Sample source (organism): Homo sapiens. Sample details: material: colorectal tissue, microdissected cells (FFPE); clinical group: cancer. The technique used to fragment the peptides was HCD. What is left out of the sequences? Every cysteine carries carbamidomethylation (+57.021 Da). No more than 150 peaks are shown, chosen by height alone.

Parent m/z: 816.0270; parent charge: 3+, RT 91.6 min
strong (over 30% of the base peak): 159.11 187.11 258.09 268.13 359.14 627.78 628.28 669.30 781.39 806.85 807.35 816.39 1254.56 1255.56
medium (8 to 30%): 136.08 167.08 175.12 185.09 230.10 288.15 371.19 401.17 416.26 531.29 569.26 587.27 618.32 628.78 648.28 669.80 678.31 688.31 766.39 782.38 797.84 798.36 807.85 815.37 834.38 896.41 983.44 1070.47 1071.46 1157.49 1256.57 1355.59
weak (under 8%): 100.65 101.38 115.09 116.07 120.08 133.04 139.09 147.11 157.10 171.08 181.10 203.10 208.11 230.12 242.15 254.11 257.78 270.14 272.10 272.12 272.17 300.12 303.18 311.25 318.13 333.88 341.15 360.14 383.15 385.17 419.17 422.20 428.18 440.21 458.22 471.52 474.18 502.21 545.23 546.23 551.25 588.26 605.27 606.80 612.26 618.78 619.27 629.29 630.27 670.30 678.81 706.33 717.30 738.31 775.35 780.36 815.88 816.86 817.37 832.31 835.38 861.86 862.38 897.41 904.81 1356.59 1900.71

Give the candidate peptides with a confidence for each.
SVTTSETQPCTPSSSDYSDLQR, firm, 99%

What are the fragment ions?
175.12 y1, 303.18 y2, 416.26 y3, 531.29 y4, 618.32 y5, 781.39 y6, 896.41 y7, 983.44 y8, 1070.47 y9, 1157.49 y10, 1254.56 y11, 627.78 y11(2+), 1355.59 y12, 678.31 y12(2+), 806.85 y14(2+), 187.11 b2, 288.15 b3, 605.27 b6, 706.33 b7, 834.38 b8, 618.78 y11-H2O(2+), 619.27 y11-NH3(2+), 669.30 y12-H2O(2+), 797.84 y14-H2O(2+), 861.86 y15-H2O(2+), 1071.46 y19-NH3(2+), 270.14 b3-H2O, 371.19 b4-H2O, 458.22 b5-H2O, 587.27 b6-H2O, 688.31 b7-H2O, 159.11 a2, 157.10 internal-PS-CO, 167.08 internal-PS-H2O, 185.09 internal-PS, 203.10 internal-TT, 230.10 internal-PC-CO, 230.12 internal-TQ, 242.15 internal-LQ, 254.11 internal-PSS-H2O, 258.09 internal-PC, 272.12 internal-PSS, 359.14 internal-PCT, 474.18 internal-PSSSD, 133.04 immonium C(cam), 136.08 immonium Y, 360.14 internal-PCT isotope, 628.28 y11(2+) isotope, 628.78 y11(2+) 2nd isotope, 629.29 y11(2+) 3rd isotope, 678.81 y12(2+) isotope, 807.35 y14(2+) isotope, 807.85 y14(2+) 2nd isotope, 897.41 y7 isotope, 1255.56 y11 isotope, 1256.57 y11 2nd isotope, 1356.59 y12 isotope

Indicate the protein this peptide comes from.
Vasodilator-stimulated phosphoprotein (VASP, P50552), residues 325 to 346.

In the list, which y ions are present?
y1, y2, y3, y4, y5, y6, y7, y8, y9, y10, y11, y12 and y14.

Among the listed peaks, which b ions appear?
b2, b3, b6, b7 and b8.